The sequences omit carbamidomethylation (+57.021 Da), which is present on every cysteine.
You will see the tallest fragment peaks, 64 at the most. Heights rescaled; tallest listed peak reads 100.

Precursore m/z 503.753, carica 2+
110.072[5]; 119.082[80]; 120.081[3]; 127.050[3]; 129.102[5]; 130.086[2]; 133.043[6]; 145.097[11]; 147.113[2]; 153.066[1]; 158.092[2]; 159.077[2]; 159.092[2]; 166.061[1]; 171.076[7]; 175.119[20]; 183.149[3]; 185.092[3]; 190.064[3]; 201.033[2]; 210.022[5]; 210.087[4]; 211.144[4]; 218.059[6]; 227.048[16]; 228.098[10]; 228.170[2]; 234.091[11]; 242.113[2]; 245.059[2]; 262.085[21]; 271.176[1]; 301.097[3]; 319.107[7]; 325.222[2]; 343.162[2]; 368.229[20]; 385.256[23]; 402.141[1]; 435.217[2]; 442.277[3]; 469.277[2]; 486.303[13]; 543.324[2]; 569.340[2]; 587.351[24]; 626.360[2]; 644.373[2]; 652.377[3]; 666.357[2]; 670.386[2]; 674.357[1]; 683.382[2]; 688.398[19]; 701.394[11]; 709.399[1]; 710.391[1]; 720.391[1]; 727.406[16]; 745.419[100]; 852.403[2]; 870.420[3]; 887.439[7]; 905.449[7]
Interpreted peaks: y1 at 175.119, y3 at 385.256, y4 at 486.303, y5 at 587.351, y6 at 688.398, y7 at 745.419, y8 at 905.449, b2 at 262.085, b3 at 319.107, y1-NH3 at 158.092, y2-NH3 at 271.176, y3-NH3 at 368.229, y4-NH3 at 469.277, y5-H2O at 569.340, y6-H2O at 670.386, y7-H2O at 727.406, y8-H2O at 887.439, b3-H2O at 301.097, b4-H2O at 402.141, a2 at 234.091, internal-GT at 159.077, internal-PL-CO at 183.149, internal-CG-CO at 190.064, internal-PL at 211.144, internal-CG at 218.059, imm(C(cam)) at 133.043
Peptide: TCGTTTPLR - 99%
Modifications: only the fixed ones; Elemental formula: C40H71N13O15S; Monoisotopic mass: 1005.4913 Da; Matched intensity: 61%; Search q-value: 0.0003; Measured neutral mass: 1005.491 Da; Residues the ladder does not order: P7-L8

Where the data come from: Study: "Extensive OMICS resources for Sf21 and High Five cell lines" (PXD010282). Species listed for the study: Spodoptera frugiperda and Trichoplusia ni. Sample conditions: strain: Sf21; material: cells; extract: tryptic peptides, high pH reversed-phase prefractionated; method: MaxQuant Andromeda peak list, HCD FTMS. The sample was digested using trypsin. Note that fragments of known charge are reported as if singly charged.